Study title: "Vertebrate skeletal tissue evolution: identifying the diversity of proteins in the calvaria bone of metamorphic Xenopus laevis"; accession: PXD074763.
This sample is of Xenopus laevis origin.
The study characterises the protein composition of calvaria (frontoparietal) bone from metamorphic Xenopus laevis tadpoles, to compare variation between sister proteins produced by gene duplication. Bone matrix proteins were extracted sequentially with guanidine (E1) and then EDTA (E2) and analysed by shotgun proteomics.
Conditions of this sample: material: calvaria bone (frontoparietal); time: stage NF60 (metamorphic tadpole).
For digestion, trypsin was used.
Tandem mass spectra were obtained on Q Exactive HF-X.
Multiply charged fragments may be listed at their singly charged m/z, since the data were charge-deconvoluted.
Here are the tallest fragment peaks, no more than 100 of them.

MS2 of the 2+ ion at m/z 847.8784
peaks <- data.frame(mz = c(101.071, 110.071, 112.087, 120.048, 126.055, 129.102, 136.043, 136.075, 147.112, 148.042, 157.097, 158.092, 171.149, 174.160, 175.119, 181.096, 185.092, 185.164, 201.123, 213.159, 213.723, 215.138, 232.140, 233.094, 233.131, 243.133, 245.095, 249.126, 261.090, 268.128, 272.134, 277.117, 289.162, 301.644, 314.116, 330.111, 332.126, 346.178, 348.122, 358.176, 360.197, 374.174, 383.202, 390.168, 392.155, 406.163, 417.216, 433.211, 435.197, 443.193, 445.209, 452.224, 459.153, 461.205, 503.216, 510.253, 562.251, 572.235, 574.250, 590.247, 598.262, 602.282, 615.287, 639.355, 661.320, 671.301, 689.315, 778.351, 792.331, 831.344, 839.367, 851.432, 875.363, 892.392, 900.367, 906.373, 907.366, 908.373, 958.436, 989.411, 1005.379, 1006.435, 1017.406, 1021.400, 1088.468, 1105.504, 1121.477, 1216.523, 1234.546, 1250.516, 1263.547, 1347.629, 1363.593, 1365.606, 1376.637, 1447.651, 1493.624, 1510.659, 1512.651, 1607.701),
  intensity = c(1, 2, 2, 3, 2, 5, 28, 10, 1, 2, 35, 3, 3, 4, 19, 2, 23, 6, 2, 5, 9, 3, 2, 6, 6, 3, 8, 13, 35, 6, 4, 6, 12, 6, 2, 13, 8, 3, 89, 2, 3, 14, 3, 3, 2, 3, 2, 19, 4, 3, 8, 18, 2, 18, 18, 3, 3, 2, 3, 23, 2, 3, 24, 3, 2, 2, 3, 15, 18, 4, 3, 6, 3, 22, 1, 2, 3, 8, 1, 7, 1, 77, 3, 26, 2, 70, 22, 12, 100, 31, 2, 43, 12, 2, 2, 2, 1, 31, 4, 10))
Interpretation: SPM[Dioxidation]IEVNNYYYNR - 0.90
Formula: C74H107N19O25S
Calculated monoisotopic mass: 1693.7406 Da
Matched intensity: 71%
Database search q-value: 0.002
Stretches of unproven order: none
Interpreted peaks:
m/z 175.119: y1
m/z 289.162: y2
m/z 452.224: y3
m/z 615.287: y4
m/z 778.351: y5
m/z 892.392: y6
m/z 1006.435: y7
m/z 1105.504: y8
m/z 1234.546: y9
m/z 1347.629: y10
m/z 1510.659: y11
m/z 1607.701: y12
m/z 185.092: b2
m/z 348.122: b3
m/z 461.205: b4
m/z 590.247: b5
m/z 689.315: b6
m/z 158.092: y1-NH3
m/z 272.134: y2-NH3
m/z 435.197: y3-NH3
m/z 598.262: y4-NH3
m/z 875.363: y6-NH3
m/z 989.411: y7-NH3
m/z 1088.468: y8-NH3
m/z 1493.624: y11-NH3
m/z 330.111: b3-H2O
m/z 443.193: b4-H2O
m/z 572.235: b5-H2O
m/z 671.301: b6-H2O
m/z 900.367: b8-NH3
m/z 157.097: a2
m/z 433.211: a4
m/z 562.251: a5
m/z 661.320: a6
m/z 839.367: precursor-NH3^2+
m/z 215.138: internal IE-CO
m/z 233.094: internal PM[Dioxidation]-CO
m/z 243.133: internal IE
m/z 261.090: internal PM[Dioxidation]
m/z 374.174: internal PM[Dioxidation]I
m/z 392.155: internal NNY
m/z 406.163: internal M[Dioxidation]IE
m/z 503.216: internal PM[Dioxidation]IE
m/z 602.282: internal PM[Dioxidation]IEV
m/z 112.087: imm. R-NH3
m/z 136.075: imm. Y